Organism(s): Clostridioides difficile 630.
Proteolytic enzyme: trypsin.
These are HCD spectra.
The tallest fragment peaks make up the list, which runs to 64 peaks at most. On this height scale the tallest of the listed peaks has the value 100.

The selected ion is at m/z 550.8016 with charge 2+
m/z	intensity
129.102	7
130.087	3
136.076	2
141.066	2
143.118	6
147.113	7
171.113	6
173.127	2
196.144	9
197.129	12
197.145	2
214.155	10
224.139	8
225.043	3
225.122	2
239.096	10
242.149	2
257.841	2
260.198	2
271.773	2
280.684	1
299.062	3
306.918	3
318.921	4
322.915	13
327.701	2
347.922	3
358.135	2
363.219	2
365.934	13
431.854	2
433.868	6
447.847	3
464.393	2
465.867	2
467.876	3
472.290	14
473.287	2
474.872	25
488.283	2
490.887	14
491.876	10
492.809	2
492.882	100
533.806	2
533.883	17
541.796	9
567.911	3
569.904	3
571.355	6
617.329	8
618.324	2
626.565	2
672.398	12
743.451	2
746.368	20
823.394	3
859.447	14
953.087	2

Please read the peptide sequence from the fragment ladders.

The precursor has m/z 550.8016 and charge 2+, which gives a neutral mass of 1099.589 Da.

The y ions, taken from the C-terminus, build up from water plus a proton (19.018):
y1 147.113: +128.095 = K
y2 260.198: +113.085 = L/I
y4 488.283: +228.085 = a gap that could be M + P, or N + N
y5 617.329: +129.046 = E
y6 746.368: +129.039 = E
y7 859.447: +113.079 = L/I
From: last y ion; to: whole peptide (MH+); difference: 241.15 = a gap that could be L/I + Q

Partial sequence: <gap 241.15>LEE<gap 228.085>LK. Leu and Ile weigh the same, so both are written L.

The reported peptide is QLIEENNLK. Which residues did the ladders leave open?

The gap of 241.15 is QL, calculated 241.143.
The gap of 228.085 is NN, calculated 228.086.
Whole peptide: calculated 1099.587 Da, measured 1099.589.

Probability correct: 98%
Explained peaks: y1 at 147.113, y2 at 260.198, y4 at 488.283, y5 at 617.329, y6 at 746.368, y7 at 859.447, b2 at 242.149, y1-18 at 129.102, y1-17 at 130.087, b2-18 at 224.139, b2-17 at 225.122, b7-18 at 823.394, a2 at 214.155, prec-18^2 at 541.796, int. ENN at 358.135